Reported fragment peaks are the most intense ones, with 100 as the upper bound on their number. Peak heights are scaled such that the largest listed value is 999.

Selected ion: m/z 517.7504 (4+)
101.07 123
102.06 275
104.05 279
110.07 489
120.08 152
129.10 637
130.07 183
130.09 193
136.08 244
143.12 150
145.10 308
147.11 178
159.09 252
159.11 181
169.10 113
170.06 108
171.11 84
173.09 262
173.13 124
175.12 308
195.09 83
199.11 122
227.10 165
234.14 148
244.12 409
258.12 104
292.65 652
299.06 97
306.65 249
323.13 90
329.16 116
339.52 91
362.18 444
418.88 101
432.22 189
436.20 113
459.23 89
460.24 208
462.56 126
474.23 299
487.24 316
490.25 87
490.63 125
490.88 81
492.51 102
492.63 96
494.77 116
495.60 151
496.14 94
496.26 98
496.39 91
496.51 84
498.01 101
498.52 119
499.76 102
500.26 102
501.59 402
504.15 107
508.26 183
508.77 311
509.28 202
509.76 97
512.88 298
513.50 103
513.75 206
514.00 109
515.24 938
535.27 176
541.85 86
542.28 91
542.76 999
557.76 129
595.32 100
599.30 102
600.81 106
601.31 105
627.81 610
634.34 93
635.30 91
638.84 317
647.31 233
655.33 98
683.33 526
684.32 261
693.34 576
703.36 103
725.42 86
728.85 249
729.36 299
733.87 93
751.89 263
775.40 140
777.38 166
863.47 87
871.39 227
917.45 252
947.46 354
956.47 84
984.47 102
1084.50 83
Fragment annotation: {"175.12": "y1 +R", "432.22": "y3 +QE", "647.31": "y5 +SQ", "775.40": "y6 +K", "947.46": "y8 +GD", "474.23": "y8^2+", "1084.50": "y9 +H", "542.76": "y9^2+", "362.18": "y9^3+", "599.30": "y10^2+ +I", "627.81": "y11^2+ +G", "418.88": "y11^3+", "693.34": "y12^2+ +M", "462.56": "y12^3+", "728.85": "y13^2+ +A", "777.38": "y14^2+ +P", "329.16": "b3 +RDG", "515.24": "b4 +W", "258.12": "b4^2+", "306.65": "b5^2+ +P", "683.33": "b6 +A", "871.39": "b8 +MG", "436.20": "b8^2+", "984.47": "b9 +I", "684.32": "y12-H2O^2+", "487.24": "a4", "655.33": "a6", "513.50": "prec-NH3^4+", "143.12": "internal-GI-CO", "169.10": "internal-PA", "171.11": "internal-GI", "195.09": "internal-HG", "101.07": "imm. Q", "102.06": "imm. E", "104.05": "imm. M", "110.07": "imm. H", "159.09": "imm. W", "513.75": "prec-NH3^4+ iso1", "729.36": "y13^2+ iso1"}
Proposed peptides:
- RDGWPAMGIHGDKSQQER | 99%
PTMs: none; Elemental formula: C86H134N30O28S; Share of listed intensity explained: 51%; Bonds covered: 12 of 17; Protein: Probable ATP-dependent RNA helicase DDX5 (DDX5, P17844); Position in protein: 363-380; Organism: Homo sapiens

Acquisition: organism=Homo sapiens. The sample: strain: HEK293T; medium: DMEM with 10% fetal calf serum and 2 mM glutamine; method: Q Exactive, HCD, label-free. Protein cleavage by trypsin. Method used for fragmentation: HCD.